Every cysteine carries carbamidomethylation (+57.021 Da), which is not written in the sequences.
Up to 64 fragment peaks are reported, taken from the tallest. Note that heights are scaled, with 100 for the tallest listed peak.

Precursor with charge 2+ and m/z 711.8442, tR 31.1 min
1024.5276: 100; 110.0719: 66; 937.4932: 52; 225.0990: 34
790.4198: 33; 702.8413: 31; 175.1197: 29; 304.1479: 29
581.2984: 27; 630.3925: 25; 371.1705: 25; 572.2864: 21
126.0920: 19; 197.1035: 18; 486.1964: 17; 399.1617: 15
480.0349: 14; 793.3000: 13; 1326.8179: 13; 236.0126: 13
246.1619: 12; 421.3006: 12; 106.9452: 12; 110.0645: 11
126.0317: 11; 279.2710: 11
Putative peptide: SSSHSFCSVVK[Acetyl]R
How sure: 99%
Formula: C59H95N19O20S
Precursor error: +1.2 ppm
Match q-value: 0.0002
Species: Mus musculus
Neutral mass: 1421.674 Da
Residues whose order the peaks leave open: S8-K11
Fragment assignments: 175.1197 (y1), 630.3925 (y5), 790.4198 (y6), 937.4932 (y7), 1024.5276 (y8), 581.2984 (y9²⁺), 399.1617 (b4), 486.1964 (b5), 793.3000 (b7), 572.2864 (y9-H2O²⁺), 371.1705 (a4), 702.8413 (precursor-H2O²⁺), 197.1035 (int(SH-CO)), 225.0990 (int(SH)), 110.0719 (imm(H)), 126.0920 (imm(K(ac)-NH3))

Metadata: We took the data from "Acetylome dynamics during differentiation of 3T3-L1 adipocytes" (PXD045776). The analysed material came from Mus musculus. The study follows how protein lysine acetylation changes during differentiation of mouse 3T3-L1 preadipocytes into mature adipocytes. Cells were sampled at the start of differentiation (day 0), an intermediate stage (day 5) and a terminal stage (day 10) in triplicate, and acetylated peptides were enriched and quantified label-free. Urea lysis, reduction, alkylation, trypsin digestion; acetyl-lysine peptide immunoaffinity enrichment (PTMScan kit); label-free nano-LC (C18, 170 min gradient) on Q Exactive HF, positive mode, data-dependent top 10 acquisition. Recorded for this sample: strain: 3T3-L1; material: differentiating adipocyte cells; extract: acetyl-lysine peptide immunoaffinity enrichment. Cleavage enzyme: trypsin. The peptides were measured on Q Exactive HF.